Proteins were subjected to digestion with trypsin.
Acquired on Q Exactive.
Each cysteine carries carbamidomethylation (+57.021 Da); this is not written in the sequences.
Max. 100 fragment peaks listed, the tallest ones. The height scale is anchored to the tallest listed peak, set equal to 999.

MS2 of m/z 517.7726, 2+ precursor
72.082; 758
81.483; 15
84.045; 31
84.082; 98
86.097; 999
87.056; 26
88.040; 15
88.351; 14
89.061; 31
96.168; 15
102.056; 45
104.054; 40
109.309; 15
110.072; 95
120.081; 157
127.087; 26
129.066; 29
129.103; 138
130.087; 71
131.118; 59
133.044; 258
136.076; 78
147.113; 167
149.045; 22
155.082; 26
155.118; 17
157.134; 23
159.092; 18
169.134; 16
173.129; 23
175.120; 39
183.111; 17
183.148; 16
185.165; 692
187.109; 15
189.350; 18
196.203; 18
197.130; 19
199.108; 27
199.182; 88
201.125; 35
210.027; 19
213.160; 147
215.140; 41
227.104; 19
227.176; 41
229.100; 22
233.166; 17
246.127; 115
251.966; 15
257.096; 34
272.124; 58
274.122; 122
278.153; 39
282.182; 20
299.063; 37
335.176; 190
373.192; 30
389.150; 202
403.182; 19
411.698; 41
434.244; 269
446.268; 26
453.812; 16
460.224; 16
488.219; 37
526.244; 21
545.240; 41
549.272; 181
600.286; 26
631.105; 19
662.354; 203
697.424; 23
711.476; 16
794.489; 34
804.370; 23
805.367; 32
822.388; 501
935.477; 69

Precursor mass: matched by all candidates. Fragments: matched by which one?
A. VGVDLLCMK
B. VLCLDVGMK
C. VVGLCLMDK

B
The counts of b and y ions that match are 3 for A, 11 for B and 2 for C.

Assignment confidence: 99%
Labelled peaks:
  86.097 L/I immonium
  72.082 V immonium
  185.165 a2
  822.388 y7
  434.244 y4
  133.044 C(cam) immonium
  662.354 y6
  389.150 int. CLD
  335.176 y3
  549.272 y5
  147.113 y1
  213.160 b2
  129.103 y1-H2O
  274.122 int. LC
  246.127 int. LC-CO
  84.082 K-NH3 immonium
  130.087 y1-NH3
  935.477 y8
  272.124 int. DVG
  411.698 y7++
  104.054 M immonium
  278.153 y2
  488.219 int. CLDV
  805.367 y7-NH3
  373.192 b3
  804.370 y7-H2O
  403.182 y7-NH3++
  88.040 D immonium